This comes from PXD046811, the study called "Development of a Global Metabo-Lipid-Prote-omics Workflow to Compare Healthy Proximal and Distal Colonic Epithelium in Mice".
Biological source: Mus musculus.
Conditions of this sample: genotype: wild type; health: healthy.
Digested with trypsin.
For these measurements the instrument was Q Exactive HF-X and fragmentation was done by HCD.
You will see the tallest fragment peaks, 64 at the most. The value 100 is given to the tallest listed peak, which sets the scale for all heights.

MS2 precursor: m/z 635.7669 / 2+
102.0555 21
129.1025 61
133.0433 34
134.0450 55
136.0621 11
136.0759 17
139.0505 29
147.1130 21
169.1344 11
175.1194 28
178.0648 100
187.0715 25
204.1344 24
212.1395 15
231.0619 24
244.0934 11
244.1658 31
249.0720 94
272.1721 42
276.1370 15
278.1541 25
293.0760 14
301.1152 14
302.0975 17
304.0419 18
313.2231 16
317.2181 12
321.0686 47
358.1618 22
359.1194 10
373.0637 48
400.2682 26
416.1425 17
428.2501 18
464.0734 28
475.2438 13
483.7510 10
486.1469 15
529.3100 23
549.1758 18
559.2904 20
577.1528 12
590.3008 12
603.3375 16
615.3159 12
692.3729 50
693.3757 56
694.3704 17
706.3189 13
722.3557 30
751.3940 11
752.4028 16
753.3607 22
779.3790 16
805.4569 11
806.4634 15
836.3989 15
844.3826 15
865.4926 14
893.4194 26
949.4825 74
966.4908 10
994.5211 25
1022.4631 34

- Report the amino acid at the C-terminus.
  D, aspartate.

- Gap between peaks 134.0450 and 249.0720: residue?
  Measured gap 115.0270 versus residue mass 115.0269: a match to aspartate (D).

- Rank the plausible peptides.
  1) KLADMYGGGEDD, 0.99

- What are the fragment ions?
  y2 (249.07); y1 (134.05); b10 (1022.46); b6 (722.36); b9 (893.42); y2-H2O (231.06); immonium E (102.06); b5 (559.29); b4 (428.25); y6 (549.18); immonium Y (136.08); GED internal (302.10); b7 (779.38); b3 (313.22); b8 (836.40); GGGE internal (301.12); GGE internal (244.09); GGED internal (359.12)

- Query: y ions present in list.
  y1, y2 and y6.

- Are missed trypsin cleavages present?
  Missed cleavages: 1; C-terminal to K1.

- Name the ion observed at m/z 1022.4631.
  The ion b10 gives the peak at m/z 1022.4631; it corresponds to the first 10 residues (KLADMYGGGE), charge 1+.

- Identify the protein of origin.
  Cadherin-1 (Cdh1, P09803), residues 873 to 884; the same sequence is also encoded elsewhere (other genes: 1).